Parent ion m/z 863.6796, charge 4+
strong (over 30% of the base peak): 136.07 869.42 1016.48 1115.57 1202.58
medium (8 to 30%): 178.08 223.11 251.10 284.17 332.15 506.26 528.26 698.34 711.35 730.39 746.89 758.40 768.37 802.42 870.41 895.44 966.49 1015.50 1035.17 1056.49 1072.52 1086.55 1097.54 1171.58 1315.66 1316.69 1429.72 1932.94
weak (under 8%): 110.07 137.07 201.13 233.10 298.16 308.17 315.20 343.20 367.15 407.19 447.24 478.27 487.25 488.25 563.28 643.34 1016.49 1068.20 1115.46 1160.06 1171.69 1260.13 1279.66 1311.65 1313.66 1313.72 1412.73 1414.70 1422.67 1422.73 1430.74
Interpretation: YSVGVGYAHPLYNVAATATSNLSVFTASYYHK (prob. 0.99)
Mods: none
Theoretical neutral mass: 3450.6885 Da
Precursor error: +0.2 ppm
Intensity explained: 53%
Cleavages seen: 16 of 31
Residues the ladder does not order: Y1-S2, V3-G4, Y7-N13, T17-S20, A27-Y29, H31-K32
Annotated peaks: y2 284.17 | y3 447.24 | y6 768.37 | y7 869.42 | y8 1016.48 | y9 1115.57 | y10 1202.58 | y11 1315.66 | y12 1429.72 | y16++ 895.44 | y18++ 966.49 | b2 251.10 | b4 407.19 | b5 506.26 | b6 563.28 | b13++ 711.35 | y9-H2O 1097.54 | b2-H2O 233.10 | b5-H2O 488.25 | b23-H2O++ 1160.06 | a2 223.11 | a5 478.27

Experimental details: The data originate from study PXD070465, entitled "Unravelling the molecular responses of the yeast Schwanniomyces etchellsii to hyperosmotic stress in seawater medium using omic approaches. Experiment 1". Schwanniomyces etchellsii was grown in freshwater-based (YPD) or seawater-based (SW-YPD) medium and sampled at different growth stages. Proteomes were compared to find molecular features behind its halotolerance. Sample details: organism: Schwanniomyces etchellsii; strain: CECT 11406; material: yeast cells. Proteins were digested with trypsin. Measured on TripleTOF 6600+.